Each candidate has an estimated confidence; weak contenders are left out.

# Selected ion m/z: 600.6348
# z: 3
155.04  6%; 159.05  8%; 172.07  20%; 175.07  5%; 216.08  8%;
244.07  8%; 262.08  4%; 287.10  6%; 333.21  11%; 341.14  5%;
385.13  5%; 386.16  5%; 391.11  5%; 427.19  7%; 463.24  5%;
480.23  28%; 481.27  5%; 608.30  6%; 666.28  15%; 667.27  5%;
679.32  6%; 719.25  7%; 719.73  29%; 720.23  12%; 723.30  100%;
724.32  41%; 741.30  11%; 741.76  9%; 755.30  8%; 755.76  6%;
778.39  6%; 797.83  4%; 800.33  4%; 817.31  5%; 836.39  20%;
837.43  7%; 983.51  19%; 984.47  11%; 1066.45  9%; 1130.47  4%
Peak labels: y1 (175.07) | y2 (262.08) | y3 (333.21) | y4 (480.23) | y5 (666.28) | y6 (723.30) | y7 (836.39) | y8 (983.51) | y9 (1130.47) | b2 (172.07) | b8 (817.31) | y2-H2O (244.07) | y4-NH3 (463.24) | b2-NH3 (155.04) | b4-NH3 (341.14) | b8-NH3 (800.33) | immonium W (159.05) | y4 iso1 (481.27) | y5 iso1 (667.27) | y6 iso1 (724.32) | y7 iso1 (837.43) | y8 iso1 (984.47)
Candidates, best first:
* GNVSQALM(ox)FLGWFASR: high
PTMs: oxidation on M8; Formula: C82H122N22O22S; Precursor mass error: +0.1 ppm; Protein match: OpcA protein (Tery_0685, Q118F2); Position in protein: 295-310; Taxon: Trichodesmium erythraeum

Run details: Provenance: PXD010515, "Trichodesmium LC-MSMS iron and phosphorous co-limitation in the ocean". Species sampled: Trichodesmium erythraeum IMS101. The sample: strain: IMS101. Proteolytic enzyme: trypsin. The instrument used was Orbitrap Fusion. MS2 resolution: low (0.5 m/z tolerance).